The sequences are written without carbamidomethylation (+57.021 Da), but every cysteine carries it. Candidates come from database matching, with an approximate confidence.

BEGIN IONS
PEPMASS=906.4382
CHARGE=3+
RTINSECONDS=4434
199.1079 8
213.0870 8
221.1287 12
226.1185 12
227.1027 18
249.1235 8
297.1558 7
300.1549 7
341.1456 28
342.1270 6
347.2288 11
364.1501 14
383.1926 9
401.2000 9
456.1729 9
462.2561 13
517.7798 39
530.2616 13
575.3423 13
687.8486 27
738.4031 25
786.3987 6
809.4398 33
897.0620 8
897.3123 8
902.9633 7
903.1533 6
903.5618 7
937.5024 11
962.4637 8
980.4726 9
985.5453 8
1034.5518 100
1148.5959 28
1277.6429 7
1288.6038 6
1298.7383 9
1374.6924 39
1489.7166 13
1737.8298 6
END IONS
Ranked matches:
1) GIETFFDGITFDPENPQAYLDSLK, probability 0.99
Mods: none
Molecular formula: C125H181N27O41
Calculated monoisotopic mass: 2716.2908 Da
Explained intensity: 90%
Bonds covered: 14 of 23
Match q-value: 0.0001
Organism: Synechocystis sp.
Order taken from the database: G1-E3, F5-I9, T10-F11, S22-K24
Assignments: 347.2288 = y3 | 462.2561 = y4 | 575.3423 = y5 | 738.4031 = y6 | 809.4398 = y7 | 937.5024 = y8 | 1034.5518 = y9 | 517.7798 = y9++ | 1148.5959 = y10 | 1277.6429 = y11 | 1374.6924 = y12 | 687.8486 = y12++ | 1489.7166 = y13 | 1737.8298 = y15 | 300.1549 = b3 | 401.2000 = b4 | 980.4726 = b9 | 383.1926 = b4-H2O | 530.2616 = b5-H2O | 962.4637 = b9-H2O | 199.1079 = int(PE-CO) | 213.0870 = int(DP) | 221.1287 = int(TF-CO) | 226.1185 = int(PQ) | 227.1027 = int(PE) | 249.1235 = int(TF) | 297.1558 = int(PQA) | 341.1456 = int(PEN) | 342.1270 = int(DPE) | 364.1501 = int(TFD) | 456.1729 = int(DPEN)

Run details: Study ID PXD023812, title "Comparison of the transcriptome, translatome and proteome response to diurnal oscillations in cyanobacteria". The sample comes from Synechocystis sp. PCC 6803 substr. GT-I. Recorded for this sample: strain: PCC 6803 substrain GT-I; material: cells; medium: BG-11; setting: turbidostat photobioreactor, artificial day-night light regime, 7% CO2. The sample was digested using trypsin. Fragment spectra were generated by HCD and measured on Q Exactive HF.